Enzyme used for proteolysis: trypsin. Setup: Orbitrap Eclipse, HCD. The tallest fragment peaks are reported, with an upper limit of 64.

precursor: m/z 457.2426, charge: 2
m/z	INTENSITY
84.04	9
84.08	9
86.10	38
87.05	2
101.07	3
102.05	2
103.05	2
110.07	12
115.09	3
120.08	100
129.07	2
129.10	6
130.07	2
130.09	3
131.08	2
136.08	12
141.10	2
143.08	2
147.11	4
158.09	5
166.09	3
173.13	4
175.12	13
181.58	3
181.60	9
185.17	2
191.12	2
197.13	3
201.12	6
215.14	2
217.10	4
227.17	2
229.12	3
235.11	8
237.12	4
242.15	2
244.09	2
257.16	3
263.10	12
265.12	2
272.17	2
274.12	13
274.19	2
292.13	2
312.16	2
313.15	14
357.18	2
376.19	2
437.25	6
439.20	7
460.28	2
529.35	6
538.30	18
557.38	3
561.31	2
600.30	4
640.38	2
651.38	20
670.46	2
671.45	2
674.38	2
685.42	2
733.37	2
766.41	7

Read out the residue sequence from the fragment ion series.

The neutral mass calculated from the precursor m/z 457.2426 and charge 2+ is 912.471 Da.

y ladder from the C-terminus, baseline water + proton = 19.018:
y1 175.12: +156.10 = R
y2 274.19: +99.07 = V
y3 437.25: +163.06 = Y
y4 538.30: +101.05 = T
y5 651.38: +113.08 = L/I
y6 766.41: +115.03 = D
Beyond the last y ion, up to the whole peptide (MH+): 147.07 = F

We match the spectrum to FDITYVR, calculated mass 912.471 Da. The masses do not tell L from I, so that choice is not read from the ladders.

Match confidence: very strong
Marked peaks:
120.08: imm F
86.10: imm L/I
651.38: y5
538.30: y4
175.12: y1
263.10: b2
136.08: imm Y
235.11: a2
766.41: y6
201.12: DI-CO internal
437.25: y3
158.09: y1-NH3
237.12: TY-CO internal
257.16: y2-NH3
229.12: DI internal
197.13: IT-H2O internal
215.14: IT internal
274.19: y2
265.12: TY internal